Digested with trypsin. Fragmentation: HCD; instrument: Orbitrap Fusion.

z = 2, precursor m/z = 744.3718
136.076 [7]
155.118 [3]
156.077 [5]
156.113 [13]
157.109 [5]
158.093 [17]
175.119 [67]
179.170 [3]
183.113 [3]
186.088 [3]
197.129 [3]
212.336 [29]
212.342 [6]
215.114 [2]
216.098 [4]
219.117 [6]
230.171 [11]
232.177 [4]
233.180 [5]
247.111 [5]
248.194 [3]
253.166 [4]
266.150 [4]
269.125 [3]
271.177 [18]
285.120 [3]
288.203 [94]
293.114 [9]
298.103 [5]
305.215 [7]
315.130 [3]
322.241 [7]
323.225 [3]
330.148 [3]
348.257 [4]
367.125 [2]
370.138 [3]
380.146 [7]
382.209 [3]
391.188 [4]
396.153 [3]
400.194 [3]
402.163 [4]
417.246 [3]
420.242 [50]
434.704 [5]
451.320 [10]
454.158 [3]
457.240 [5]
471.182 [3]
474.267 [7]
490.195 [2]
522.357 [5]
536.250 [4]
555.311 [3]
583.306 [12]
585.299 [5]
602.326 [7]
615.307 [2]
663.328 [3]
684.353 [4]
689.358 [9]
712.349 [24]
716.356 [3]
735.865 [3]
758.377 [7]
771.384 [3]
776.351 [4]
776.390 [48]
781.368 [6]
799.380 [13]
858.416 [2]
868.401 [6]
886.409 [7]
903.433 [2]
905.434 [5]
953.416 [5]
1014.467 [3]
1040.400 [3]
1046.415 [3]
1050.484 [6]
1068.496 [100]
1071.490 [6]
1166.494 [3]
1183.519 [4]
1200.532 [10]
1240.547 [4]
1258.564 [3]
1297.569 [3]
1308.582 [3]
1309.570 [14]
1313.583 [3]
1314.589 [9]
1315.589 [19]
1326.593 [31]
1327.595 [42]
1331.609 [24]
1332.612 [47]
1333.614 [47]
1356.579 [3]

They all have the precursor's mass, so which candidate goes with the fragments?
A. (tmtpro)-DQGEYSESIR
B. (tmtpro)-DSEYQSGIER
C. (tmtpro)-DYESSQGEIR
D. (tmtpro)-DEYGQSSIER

Answer: C

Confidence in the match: 99%
Ions assigned: 175.12 -> y1, 288.20 -> y2, 417.25 -> y3, 474.27 -> y4, 602.33 -> y5, 689.36 -> y6, 776.39 -> y7, 905.43 -> y8, 1068.50 -> y9, 420.24 -> b1, 583.31 -> b2, 712.35 -> b3, 799.38 -> b4, 886.41 -> b5, 1014.47 -> b6, 1071.49 -> b7, 1200.53 -> b8, 157.11 -> y1-H2O, 158.09 -> y1-NH3, 271.18 -> y2-NH3, 457.24 -> y4-NH3, 585.30 -> y5-NH3, 758.38 -> y7-H2O, 1050.48 -> y9-H2O, 781.37 -> b4-H2O, 868.40 -> b5-H2O, 1183.52 -> b8-NH3, 555.31 -> a2, 684.35 -> a3, 771.38 -> a4, 858.42 -> a5, 186.09 -> int. QG, 216.10 -> int. SQ, 293.11 -> int. YE, 315.13 -> int. QGE, 380.15 -> int. YES, 402.16 -> int. SQGE, 136.08 -> imm(Y), 305.22 -> whole tag